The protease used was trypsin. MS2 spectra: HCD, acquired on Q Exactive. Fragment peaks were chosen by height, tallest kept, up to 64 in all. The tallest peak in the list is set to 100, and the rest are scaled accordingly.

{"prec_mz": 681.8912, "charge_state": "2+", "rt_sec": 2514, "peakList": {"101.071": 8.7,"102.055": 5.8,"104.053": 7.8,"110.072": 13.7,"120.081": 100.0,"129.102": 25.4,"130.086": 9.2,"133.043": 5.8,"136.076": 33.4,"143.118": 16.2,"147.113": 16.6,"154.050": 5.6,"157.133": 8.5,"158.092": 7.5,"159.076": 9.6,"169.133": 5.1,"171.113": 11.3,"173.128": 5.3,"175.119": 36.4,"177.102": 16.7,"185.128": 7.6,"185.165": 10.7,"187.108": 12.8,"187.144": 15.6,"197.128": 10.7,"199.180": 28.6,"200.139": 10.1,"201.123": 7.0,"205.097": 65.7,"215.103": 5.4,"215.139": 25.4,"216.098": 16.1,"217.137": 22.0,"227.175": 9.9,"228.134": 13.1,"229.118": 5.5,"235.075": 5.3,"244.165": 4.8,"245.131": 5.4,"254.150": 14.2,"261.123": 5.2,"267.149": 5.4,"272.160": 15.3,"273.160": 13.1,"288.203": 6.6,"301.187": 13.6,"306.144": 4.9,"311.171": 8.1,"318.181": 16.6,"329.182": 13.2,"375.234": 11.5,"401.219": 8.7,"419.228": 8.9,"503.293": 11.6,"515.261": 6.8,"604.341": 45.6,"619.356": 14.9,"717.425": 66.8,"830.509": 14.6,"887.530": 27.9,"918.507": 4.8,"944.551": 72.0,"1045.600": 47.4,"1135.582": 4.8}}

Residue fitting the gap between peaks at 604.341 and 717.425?
The difference is 113.084, which corresponds to leucine or isoleucine (L/I), residue mass 113.084.

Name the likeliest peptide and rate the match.
FGLTGGIITQSLR (prob. 99%)

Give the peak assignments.
120.081 (F immonium) | 944.551 (y9+) | 717.425 (y6+) | 205.097 (b2+) | 1045.600 (y10+) | 604.341 (y5+) | 175.119 (y1+) | 199.180 (int II-CO) | 887.530 (y8+) | 215.139 (int LT) | 177.102 (a2+) | 318.181 (b3+) | 143.118 (int GL-CO) | 216.098 (int QS) | 187.144 (int LT-CO) | 272.160 (int GLT) | 830.509 (y7+) | 254.150 (int GLT-H2O) | 329.182 (int QSL) | 228.134 (int GGI) | 503.293 (y4+) | 375.234 (y3+) | 171.113 (int GL) | 197.128 (int LT-H2O) | 227.175 (int II) | 159.076 (int TG) | 419.228 (b4+) | 101.071 (Q immonium) | 401.219 (b4-H2O+) | 311.171 (int QSL-H2O) | 158.092 (y1-NH3+) | 201.123 (int SL) | 515.261 (b6-H2O+) | 288.203 (y2+) | 173.128 (int SL-CO)